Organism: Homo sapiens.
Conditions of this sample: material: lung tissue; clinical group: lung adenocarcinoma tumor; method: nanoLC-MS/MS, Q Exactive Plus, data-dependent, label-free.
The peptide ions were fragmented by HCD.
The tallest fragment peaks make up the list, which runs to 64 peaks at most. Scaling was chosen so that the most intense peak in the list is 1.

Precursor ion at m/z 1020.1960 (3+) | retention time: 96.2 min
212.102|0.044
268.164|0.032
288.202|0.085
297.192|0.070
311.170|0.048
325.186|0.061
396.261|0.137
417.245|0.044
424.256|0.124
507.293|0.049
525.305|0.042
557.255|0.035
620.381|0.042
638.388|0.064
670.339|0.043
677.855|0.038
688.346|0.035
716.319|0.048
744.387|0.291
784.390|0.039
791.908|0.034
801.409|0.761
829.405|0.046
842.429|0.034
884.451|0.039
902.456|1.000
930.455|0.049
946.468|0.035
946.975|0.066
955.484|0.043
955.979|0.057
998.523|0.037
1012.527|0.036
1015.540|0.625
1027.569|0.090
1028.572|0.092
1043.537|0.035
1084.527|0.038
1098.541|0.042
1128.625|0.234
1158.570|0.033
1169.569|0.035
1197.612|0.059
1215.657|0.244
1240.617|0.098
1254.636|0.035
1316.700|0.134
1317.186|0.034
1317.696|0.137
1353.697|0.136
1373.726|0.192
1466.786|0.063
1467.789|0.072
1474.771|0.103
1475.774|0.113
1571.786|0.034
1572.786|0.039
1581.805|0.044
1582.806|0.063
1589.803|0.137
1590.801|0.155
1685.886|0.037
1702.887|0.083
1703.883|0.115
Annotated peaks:
288.20	y2
311.17	b3
417.25	y3
507.29	b5-H2O
525.31	b5
744.39	y6
801.41	y7
902.46	y8
998.52	y9-NH3
1015.54	y9
1128.63	y10
1197.61	b24-H2O^2+
1215.66	y11
1316.70	y12
1317.70	y12 iso1
1373.73	y13
1474.77	y14
1475.77	y14 iso1
1571.79	y15-H2O
1572.79	y15-H2O iso1
1589.80	y15
1590.80	y15 iso1
1702.89	y16
1703.88	y16 iso1
Proposed peptide: [+43.0058]-PGLTLC[+57.0215]AKGC[+57.0215]AAILDTGTSLITGPTEEIR
How sure: probable, 85%
Competing matches: something unlisted (outside chance, 15%)
Theoretical neutral mass: 3057.5475 Da; Precursor error: +6.1 ppm; Matched intensity: 68%; Bonds covered: 15 of 28; Protein match: Napsin-A (NAPSA, O96009); Residues: 269-297; Order not fixed by the main ion series: P1-L3, T4-L5, C6-I13, P24-E26, I28-R29